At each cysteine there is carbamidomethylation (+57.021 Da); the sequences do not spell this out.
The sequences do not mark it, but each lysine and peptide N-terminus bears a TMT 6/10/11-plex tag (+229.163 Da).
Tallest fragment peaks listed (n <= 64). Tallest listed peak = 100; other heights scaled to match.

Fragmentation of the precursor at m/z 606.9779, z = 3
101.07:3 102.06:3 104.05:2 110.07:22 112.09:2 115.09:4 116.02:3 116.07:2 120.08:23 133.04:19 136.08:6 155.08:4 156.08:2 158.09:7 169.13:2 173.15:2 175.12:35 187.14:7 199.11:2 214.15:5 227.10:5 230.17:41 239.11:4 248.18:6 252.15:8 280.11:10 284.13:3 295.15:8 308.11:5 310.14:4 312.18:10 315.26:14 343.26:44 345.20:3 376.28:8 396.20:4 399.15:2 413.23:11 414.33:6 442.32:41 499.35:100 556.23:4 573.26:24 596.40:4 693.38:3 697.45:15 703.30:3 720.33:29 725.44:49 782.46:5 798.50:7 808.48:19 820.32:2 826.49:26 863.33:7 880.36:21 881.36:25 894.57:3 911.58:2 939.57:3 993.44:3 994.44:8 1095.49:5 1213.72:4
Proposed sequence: LVGPETLCFCTHR (secure)
Error: -0.0 ppm; Share of listed intensity explained: 84%; Bond coverage: 12 of 12; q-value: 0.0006; Source protein: Protein FAM221A (FAM221A, A4D161); Residues: 68-80; Organism: Homo sapiens
Fragment ions:
- immonium E, 102.06
- immonium H, 110.07
- immonium R-17, 112.09
- immonium F, 120.08
- immonium C(cam), 133.04
- internal-GP, 155.08
- y1-17, 158.09
- y1, 175.12
- internal-PE-28, 199.11
- internal-PE, 227.10
- whole tag, 230.17
- internal-TH, 239.11
- internal-CF-28, 280.11
- internal-GPE, 284.13
- y2-17, 295.15
- internal-CF, 308.11
- y2, 312.18
- a1, 315.26
- b1, 343.26
- y3-17, 396.20
- internal-CTH, 399.15
- y3, 413.23
- a2, 414.33
- b2, 442.32
- b3, 499.35
- y4-17, 556.23
- y4, 573.26
- b4, 596.40
- a5, 697.45
- y5-17, 703.30
- y5, 720.33
- b5, 725.44
- a6, 798.50
- b6-18, 808.48
- b6, 826.49
- y6-17, 863.33
- y6, 880.36
- a7, 911.58
- b7, 939.57
- y7, 993.44

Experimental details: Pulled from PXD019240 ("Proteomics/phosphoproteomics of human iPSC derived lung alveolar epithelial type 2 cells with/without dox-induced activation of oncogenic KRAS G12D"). Organism of origin: Homo sapiens. Experimental condition: strain: iPSC line with NKX2-1 GFP and SFTPC tdTomato reporters; material: iPSC-derived alveolar epithelial type 2 cells; genotype: doxycycline-inducible KRAS G12D in AAVS1; extract: whole proteome; tmt mix: doxycycline vs vehicle. The digest was prepared with trypsin. Spectrometer: Q Exactive HF-X. The software merged each recognised isotope cluster into one peak at charge 1.